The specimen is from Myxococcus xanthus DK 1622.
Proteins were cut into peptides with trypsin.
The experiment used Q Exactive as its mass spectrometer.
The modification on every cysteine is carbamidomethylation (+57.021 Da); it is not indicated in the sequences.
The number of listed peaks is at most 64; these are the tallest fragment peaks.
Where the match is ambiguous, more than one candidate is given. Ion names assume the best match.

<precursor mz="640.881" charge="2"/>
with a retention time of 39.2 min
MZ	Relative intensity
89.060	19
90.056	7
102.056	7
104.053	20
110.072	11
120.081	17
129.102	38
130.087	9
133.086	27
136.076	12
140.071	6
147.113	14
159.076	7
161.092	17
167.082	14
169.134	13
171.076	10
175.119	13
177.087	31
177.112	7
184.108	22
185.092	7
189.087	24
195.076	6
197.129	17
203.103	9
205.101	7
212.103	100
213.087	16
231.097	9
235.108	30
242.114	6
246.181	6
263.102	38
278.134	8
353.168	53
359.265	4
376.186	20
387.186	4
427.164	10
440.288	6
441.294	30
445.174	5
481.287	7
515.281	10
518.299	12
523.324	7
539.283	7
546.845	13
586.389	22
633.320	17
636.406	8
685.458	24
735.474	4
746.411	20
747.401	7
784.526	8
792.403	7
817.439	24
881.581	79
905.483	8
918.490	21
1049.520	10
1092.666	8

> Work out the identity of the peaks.
mz,ion
147.113,y1
246.181,y2
359.265,y3
586.389,y6
685.458,y7
784.526,y8
881.581,y9
441.294,y9++
1092.666,y11
546.845,y11++
189.087,b2
129.102,y1-H2O
130.087,y1-NH3
171.076,b2-H2O
905.483,b10-NH3
161.092,a2
523.324,int. PVVGAV

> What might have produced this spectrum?
TSPNPVVGAVLVK
Confidence: 99%

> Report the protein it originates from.
Riboflavin biosynthesis protein RibD (ribD, Q1D347), residues 46 to 58.

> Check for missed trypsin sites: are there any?
Zero.

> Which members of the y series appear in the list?
y1, y2, y3, y6, y7, y8, y9 and y11.